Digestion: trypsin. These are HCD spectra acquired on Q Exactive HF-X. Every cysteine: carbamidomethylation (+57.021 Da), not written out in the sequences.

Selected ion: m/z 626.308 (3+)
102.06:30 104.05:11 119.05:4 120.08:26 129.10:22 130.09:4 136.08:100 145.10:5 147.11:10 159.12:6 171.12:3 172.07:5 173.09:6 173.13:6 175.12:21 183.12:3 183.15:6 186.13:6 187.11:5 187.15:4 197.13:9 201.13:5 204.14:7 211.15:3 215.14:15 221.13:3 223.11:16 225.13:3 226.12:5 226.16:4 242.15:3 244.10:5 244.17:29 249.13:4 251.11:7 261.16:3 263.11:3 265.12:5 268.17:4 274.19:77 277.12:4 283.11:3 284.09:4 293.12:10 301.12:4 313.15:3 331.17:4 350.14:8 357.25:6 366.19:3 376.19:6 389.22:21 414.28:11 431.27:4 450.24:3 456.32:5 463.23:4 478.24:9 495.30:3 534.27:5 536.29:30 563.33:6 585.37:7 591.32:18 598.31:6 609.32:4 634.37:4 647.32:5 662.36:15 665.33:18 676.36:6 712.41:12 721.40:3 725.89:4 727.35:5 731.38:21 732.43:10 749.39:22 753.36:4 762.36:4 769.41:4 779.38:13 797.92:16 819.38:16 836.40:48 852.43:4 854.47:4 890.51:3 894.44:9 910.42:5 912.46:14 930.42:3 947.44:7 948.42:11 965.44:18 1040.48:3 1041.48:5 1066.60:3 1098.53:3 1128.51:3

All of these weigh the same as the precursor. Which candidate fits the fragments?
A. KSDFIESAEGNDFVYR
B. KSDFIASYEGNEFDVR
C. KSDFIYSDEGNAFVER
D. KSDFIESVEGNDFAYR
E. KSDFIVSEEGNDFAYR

Answer B: KSDFIASYEGNEFDVR.

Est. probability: 90%
Assigned peaks: 175.12 -> y1; 274.19 -> y2; 389.22 -> y3; 536.29 -> y4; 665.33 -> y5; 779.38 -> y6; 836.40 -> y7; 965.44 -> y8; 1128.51 -> y9; 331.17 -> b3; 478.24 -> b4; 591.32 -> b5; 662.36 -> b6; 749.39 -> b7; 912.46 -> b8; 1098.53 -> b10; 647.32 -> y5-H2O; 819.38 -> y7-NH3; 947.44 -> y8-H2O; 948.42 -> y8-NH3; 313.15 -> b3-H2O; 731.38 -> b7-H2O; 366.19 -> b7-H2O 2+; 450.24 -> a4; 563.33 -> a5; 634.37 -> a6; 721.40 -> a7; 172.07 -> internal-GN; 223.11 -> internal-SY-CO; 244.10 -> internal-NE; 249.13 -> internal-EF-CO; 251.11 -> internal-SY; 263.11 -> internal-DF; 265.12 -> internal-YE-CO; 277.12 -> internal-EF; 283.11 -> internal-EGN-H2O; 293.12 -> internal-YE; 301.12 -> internal-EGN; 350.14 -> internal-SDF; 376.19 -> internal-DFI; 463.23 -> internal-SDFI; 102.06 -> imm E; 120.08 -> imm F; 136.08 -> imm Y